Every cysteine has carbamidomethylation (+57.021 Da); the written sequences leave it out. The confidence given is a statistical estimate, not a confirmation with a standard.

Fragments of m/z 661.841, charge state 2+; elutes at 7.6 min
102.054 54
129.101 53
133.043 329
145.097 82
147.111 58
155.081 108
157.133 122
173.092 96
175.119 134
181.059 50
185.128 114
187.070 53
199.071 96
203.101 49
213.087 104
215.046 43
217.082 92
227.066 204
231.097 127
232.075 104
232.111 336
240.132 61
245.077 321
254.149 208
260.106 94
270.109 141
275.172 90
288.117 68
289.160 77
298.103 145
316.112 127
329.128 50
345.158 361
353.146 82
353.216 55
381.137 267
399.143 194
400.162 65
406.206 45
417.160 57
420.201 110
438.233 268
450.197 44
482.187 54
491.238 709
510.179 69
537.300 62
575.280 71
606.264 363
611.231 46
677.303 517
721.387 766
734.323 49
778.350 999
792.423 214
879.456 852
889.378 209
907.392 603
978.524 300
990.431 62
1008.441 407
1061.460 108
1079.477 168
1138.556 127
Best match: IACVSAPSVYQK
Match confidence: near certain
Next best: none close
Mods: only the fixed ones
Formula: C58H95N15O18S
Share of listed intensity explained: 31%
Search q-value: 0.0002
Residues the ladder does not order: I1-A2, P7-S8
Peak annotations:
129.10  y1-18
133.04  C(cam) immonium
147.11  y1
157.13  a2
185.13  b2
275.17  y2
345.16  b3
438.23  y3
537.30  y4
575.28  int(PSVYQ)
721.39  y6
792.42  y7
879.46  y8
978.52  y9
1138.56  y10

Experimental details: Enzymatic digestion was performed using trypsin. The spectra were recorded on Orbitrap Fusion Lumos.